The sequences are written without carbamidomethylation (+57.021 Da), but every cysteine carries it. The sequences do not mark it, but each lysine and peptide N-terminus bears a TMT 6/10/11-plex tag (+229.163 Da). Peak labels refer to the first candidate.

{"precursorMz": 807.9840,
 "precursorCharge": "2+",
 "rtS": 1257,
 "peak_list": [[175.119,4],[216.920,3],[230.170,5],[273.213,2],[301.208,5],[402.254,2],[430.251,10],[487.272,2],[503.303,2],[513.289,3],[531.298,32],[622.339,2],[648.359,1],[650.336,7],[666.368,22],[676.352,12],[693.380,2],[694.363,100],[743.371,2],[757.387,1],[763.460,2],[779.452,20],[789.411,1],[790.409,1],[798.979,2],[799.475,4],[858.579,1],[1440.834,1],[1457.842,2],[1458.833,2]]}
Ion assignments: 175.119 (y1); 230.170 (cleaved tag); 531.298 (y4); 757.387 (y6); 798.979 (p-H2O++); 799.475 (p-NH3++); 858.579 (b4); 1440.834 (b9)
Peptide: TGLKPEQVER - toss-up, 50%; else another sequence or form - toss-up, 50%
Neutral mass: 1613.953 Da

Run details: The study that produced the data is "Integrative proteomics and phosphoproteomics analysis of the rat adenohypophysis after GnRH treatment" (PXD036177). In terms of species, the sample is from Rattus norvegicus. Sample details: material: adenohypophysis; multiplexed conditions: negative control and GnRH (gonadorelin) treated. The sample was digested using trypsin. How were the spectra acquired? On Q Exactive HF, using HCD.